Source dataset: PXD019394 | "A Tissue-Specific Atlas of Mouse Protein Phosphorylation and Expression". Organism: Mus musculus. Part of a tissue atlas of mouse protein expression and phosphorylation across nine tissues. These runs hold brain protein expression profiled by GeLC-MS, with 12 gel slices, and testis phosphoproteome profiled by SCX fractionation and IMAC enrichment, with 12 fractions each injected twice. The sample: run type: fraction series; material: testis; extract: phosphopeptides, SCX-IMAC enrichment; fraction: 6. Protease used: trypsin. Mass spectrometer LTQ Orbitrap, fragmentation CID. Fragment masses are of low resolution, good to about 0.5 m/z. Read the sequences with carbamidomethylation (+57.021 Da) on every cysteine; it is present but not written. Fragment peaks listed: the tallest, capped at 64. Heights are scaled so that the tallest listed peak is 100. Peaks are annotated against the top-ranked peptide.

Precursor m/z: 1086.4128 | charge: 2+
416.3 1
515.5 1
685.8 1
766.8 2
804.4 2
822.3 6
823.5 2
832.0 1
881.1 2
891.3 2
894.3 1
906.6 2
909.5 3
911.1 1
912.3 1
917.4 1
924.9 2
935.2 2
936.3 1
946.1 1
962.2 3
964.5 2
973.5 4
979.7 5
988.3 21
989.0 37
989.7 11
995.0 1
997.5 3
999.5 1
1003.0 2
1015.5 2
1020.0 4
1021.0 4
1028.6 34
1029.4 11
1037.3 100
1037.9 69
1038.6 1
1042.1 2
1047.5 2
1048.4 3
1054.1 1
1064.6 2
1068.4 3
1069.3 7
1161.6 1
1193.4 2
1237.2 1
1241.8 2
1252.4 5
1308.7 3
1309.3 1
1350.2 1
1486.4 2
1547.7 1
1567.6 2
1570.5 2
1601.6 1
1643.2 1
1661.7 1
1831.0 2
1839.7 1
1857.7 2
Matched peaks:
- y7, 822.3
- y11, 1308.7
- y14-H3PO4, 1601.6
- y17-H3PO4, 1831.0
- b9-NH3, 962.2
- b12-H3PO4, 1252.4
- parent-H3PO4++, 1037.3
- y7 iso1, 823.5
ID: SRATGS(+79.97)GS(+79.97)DEEISECLGEK (confidence 50%); S(+79.97)RATGSGS(+79.97)DEEISECLGEK (confidence 20%); S(+79.97)RATGS(+79.97)GSDEEISECLGEK (confidence 15%); S(+79.97)RAT(+79.97)GSGSDEEISECLGEK (confidence 5%)
Source protein: Centrosome-associated protein 350 (Cep350, E9Q309)